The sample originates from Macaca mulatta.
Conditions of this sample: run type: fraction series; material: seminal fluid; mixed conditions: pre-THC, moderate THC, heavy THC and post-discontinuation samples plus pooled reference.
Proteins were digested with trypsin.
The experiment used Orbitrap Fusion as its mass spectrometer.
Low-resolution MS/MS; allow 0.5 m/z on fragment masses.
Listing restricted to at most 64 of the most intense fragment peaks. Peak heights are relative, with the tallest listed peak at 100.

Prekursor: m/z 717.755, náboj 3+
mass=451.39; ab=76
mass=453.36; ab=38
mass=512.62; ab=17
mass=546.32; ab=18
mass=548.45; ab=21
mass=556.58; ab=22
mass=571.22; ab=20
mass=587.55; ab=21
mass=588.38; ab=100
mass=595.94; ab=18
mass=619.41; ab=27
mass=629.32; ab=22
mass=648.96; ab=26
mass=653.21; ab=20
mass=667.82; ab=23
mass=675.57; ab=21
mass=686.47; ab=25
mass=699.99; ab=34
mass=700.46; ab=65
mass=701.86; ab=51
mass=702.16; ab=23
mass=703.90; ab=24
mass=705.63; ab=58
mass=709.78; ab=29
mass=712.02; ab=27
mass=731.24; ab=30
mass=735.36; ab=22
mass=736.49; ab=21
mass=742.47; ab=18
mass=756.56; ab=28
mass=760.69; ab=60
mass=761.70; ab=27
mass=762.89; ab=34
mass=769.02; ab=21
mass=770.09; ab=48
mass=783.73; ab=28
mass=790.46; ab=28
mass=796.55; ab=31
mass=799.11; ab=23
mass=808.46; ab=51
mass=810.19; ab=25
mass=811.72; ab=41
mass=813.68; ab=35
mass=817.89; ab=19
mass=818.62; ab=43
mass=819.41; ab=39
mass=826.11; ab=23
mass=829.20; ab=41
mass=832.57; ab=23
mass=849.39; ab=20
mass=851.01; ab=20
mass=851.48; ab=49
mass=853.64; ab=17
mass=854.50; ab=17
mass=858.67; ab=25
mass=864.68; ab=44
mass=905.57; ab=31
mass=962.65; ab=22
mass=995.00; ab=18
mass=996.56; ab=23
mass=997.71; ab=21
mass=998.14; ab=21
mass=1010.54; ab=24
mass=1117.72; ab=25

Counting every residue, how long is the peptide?
14 residues long.

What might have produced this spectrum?
(tmtpro)-SLILSPMAEGLFHK(tmtpro) 0.98

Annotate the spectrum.
451.39 [y1] | 588.38 [y2] | 735.36 [y3] | 905.57 [y5] | 453.36 [y5(2+)] | 818.62 [b5] | 1117.72 [b8] | 851.01 [b13(2+)] | 699.99 [b11-H2O(2+)] | 712.02 [p-H2O(3+)]

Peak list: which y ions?
y1, y2, y3 and y5.

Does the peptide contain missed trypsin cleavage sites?
None were missed.